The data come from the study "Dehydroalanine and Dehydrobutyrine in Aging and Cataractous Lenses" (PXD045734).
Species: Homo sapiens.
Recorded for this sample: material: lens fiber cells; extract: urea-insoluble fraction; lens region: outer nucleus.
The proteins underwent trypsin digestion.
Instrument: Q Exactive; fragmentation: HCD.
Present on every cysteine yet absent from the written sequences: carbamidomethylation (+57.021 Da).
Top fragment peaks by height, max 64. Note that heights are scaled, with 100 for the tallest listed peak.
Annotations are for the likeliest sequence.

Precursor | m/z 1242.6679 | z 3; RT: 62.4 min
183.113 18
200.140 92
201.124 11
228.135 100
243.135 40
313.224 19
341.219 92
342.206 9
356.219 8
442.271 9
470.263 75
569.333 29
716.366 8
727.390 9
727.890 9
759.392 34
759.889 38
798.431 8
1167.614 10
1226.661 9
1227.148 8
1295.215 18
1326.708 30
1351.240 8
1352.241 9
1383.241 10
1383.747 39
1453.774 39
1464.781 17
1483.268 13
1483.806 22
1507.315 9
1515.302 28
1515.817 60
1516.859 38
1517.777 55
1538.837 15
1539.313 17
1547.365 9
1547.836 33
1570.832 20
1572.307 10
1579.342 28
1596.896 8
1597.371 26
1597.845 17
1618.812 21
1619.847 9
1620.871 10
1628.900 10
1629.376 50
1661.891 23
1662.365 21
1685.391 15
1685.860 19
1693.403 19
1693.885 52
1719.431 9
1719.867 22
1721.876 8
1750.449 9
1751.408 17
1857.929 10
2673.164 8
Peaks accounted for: y14 at 1517.78, y14^2 at 759.39, y15 at 1618.81, y16 at 1719.87, y22^2 at 1226.66, y24^2 at 1326.71, y25^2 at 1383.24, y26^2 at 1464.78, y27^2 at 1515.30, y28^2 at 1579.34, y30^2 at 1693.40, b2 at 228.14, b3 at 341.22, b4 at 470.26, b5 at 569.33, b7 at 798.43, y14-64 at 1453.77, y14-64^2 at 727.39, y28-17^2 at 1570.83, y29-18^2 at 1619.85, a2 at 200.14, a3 at 313.22, a4 at 442.27, internal-IS-18 at 183.11, internal-IS at 201.12, internal-LE at 243.14, internal-LEV at 342.21, internal-LLE at 356.22, y14-64^2 13C at 727.89, y14^2 13C at 759.89, y27^2 13C at 1515.82
Rank 1: NLLEVQTYISILQQIIHTTPPASIVTSGM[Oxidation]REEK
Assignment confidence: strong, 90%
Calculated mass: 3724.9710 Da
Precursor mass error: +2.9 ppm
Observed mass: 3724.982 Da
Order not fixed by the main ion series: N1-L2, S10-I11, L12-H17, P20-K33